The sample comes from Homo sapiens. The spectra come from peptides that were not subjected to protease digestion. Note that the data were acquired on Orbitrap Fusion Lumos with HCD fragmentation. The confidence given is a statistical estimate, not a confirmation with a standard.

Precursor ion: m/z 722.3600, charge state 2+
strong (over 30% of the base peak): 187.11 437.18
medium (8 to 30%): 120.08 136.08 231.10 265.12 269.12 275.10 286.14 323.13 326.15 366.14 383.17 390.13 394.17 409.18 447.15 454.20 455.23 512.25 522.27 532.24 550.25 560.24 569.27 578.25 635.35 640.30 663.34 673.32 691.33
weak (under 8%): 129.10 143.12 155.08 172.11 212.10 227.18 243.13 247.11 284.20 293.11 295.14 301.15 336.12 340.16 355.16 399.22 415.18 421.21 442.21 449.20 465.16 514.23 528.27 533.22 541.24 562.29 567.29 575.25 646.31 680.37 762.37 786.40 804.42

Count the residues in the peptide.
Its length is 15 residues.

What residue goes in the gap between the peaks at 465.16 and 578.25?
The gap comes to 113.09. The residue that fits is leucine or isoleucine (L/I), residue mass 113.08.

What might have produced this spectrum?
1. EYDGILIAGGPGNPA, 99%

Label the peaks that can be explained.
y2	187.11
a5	550.25
y8	640.30
int(PGN)	269.12
b6	691.33
b5-H2O	560.24
b4-H2O	447.15
y5	455.23
imm Y	136.08
b5	578.25
a2	265.12
b6-H2O	673.32
a6	663.34
int(GPGN)	326.15
b3-H2O	390.13
y6	512.25
y7	569.27
b2-H2O	275.10
int(DGI)	286.14
b4	465.16
int(YDG)	336.12
y3	301.15
int(DGIL)	399.22
b7	804.42
int(GIL)	284.20
b7-H2O	786.40
int(NP)	212.10
b2	293.11
y4-H2O	340.16
int(IL)	227.18
int(GP)	155.08
int(YDGI)	449.20

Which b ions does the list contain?
b2, b4, b5, b6 and b7.

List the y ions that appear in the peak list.
y2, y3, y5, y6, y7 and y8.